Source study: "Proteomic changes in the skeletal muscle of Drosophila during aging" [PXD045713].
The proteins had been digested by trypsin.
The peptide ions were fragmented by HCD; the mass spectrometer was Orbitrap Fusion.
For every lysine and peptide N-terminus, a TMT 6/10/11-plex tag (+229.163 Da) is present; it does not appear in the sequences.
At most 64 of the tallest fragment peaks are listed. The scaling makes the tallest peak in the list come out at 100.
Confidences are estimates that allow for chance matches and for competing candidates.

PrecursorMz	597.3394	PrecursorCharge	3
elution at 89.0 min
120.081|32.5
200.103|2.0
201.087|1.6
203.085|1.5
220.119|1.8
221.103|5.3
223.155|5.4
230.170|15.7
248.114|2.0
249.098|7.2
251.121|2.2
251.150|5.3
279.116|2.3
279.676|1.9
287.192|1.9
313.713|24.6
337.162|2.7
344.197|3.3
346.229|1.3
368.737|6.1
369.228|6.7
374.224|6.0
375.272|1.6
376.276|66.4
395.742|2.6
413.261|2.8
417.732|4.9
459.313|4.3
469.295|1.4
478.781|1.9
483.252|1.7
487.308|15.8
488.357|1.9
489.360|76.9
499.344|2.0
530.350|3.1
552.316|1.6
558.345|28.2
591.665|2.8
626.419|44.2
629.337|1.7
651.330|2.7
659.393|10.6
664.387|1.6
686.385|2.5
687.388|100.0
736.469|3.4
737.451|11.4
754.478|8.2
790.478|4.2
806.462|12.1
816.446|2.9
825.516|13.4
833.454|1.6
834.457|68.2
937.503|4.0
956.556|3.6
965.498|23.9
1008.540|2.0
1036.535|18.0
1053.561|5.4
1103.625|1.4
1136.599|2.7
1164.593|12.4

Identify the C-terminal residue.
Residue: lysine (K).

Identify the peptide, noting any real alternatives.
GSLAEFMAQHLK
Conf.: 99%

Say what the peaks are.
376.276: y1, 489.360: y2, 626.419: y3, 313.713: y3++, 754.478: y4, 825.516: y5, 413.261: y5++, 956.556: y6, 478.781: y6++, 1103.625: y7, 552.316: y7++, 287.192: b1, 374.224: b2, 487.308: b3, 558.345: b4, 687.388: b5, 834.457: b6, 965.498: b7, 1036.535: b8, 1164.593: b9, 651.330: b10++, 736.469: y4-H2O, 737.451: y4-NH3, 369.228: y4-NH3++, 469.295: b3-H2O, 816.446: b6-H2O, 346.229: a2, 459.313: a3, 530.350: a4, 659.393: a5, 806.462: a6, 937.503: a7, 1008.540: a8, 1136.599: a9, 591.665: precursor-NH3+++, 200.103: int AQ, 201.087: int AE, 203.085: int MA, 223.155: int HL-CO, 251.121: int FM-CO, 251.150: int HL, 279.116: int FM, 337.162: int AQH, 120.081: imm(F), 230.170: cleaved tag

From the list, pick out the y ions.
y1, y2, y3, y4, y5, y6 and y7.

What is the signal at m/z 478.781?
At m/z 478.781: y6++, corresponding to the last 6 residues (MAQHLK), charge 2+.

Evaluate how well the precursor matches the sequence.
Calc. m/z 597.3394, error +0.1 ppm.

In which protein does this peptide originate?
FI11325p (Dmel\CG5567, Q9VVL5), residues 153 to 164 (shared; other genes: 1).